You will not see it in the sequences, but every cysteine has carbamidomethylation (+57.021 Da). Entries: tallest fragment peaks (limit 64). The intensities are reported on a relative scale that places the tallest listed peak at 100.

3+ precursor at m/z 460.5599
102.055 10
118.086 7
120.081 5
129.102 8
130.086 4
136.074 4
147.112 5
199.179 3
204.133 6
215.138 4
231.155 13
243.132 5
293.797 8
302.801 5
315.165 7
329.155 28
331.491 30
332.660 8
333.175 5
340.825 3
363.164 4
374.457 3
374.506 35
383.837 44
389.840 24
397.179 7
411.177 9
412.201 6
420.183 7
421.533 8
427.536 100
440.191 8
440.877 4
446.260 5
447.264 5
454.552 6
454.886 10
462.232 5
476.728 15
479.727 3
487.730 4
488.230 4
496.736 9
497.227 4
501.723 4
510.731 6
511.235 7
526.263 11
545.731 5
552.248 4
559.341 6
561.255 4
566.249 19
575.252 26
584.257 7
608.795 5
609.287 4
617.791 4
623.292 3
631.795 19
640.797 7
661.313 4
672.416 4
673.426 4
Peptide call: RGDGAPMAIIELV + a calcium ion in place of two protons (+37.947 Da) (site open) (0.25)
Marked peaks:
118.09  y1
329.16  b3
440.19  b5-NH3
454.55  precursor-H2O+++
454.89  precursor-NH3+++
566.25  b11-H2O++
575.25  b11++
631.80  b12++

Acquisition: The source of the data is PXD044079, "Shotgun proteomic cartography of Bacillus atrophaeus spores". Species of origin: Bacillus atrophaeus ATCC 9372. The sample: strain: ATCC 9372; material: spores; extract: SDS-PAGE single band, trypsin digest. The proteins had been digested by trypsin. The instrument in this experiment was Q Exactive HF.